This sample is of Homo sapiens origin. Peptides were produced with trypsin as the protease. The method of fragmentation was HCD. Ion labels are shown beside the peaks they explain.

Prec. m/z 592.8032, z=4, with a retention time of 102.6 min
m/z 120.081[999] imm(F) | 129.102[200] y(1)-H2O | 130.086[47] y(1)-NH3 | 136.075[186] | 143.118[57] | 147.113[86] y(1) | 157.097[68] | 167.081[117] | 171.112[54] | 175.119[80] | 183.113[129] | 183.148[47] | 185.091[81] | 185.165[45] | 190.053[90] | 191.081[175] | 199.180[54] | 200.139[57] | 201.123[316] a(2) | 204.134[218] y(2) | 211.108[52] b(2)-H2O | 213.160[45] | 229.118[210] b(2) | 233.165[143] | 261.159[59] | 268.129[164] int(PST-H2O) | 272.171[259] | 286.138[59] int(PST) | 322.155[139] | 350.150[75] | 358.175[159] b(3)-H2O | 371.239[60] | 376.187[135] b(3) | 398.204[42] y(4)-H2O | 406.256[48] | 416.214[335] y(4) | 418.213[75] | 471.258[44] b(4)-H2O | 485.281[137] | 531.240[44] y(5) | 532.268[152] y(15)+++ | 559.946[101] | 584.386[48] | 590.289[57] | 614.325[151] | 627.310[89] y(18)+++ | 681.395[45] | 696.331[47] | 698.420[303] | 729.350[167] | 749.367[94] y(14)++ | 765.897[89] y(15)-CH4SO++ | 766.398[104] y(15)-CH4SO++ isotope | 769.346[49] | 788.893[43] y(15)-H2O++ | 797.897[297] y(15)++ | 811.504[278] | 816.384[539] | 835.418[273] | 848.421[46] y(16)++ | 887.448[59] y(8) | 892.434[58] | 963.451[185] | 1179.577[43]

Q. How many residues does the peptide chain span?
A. 22 residues in total.

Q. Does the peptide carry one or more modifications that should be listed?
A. Yes. What should be reported: oxidation on M12.

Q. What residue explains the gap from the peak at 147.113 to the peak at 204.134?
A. Gap: 57.021 | Match: glycine (G) | Residue mass: 57.021

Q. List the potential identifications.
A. EVFLPSTPGLGM[+15.9949]HVEVKDPDGK
Estimated probability: 99%
Other possibilities: n/a
Looks chimeric with: KLVGSVNLFSDENVPR, charge 3, m/z 591.99; its peaks: 175.119 -> y(1) | 272.171 -> y(2) | 371.239 -> y(3) | 485.281 -> y(4) | 614.325 -> y(5) | 698.420 -> b(7) | 729.350 -> y(6) | 811.504 -> b(8) | 816.384 -> y(7) | 963.451 -> y(8)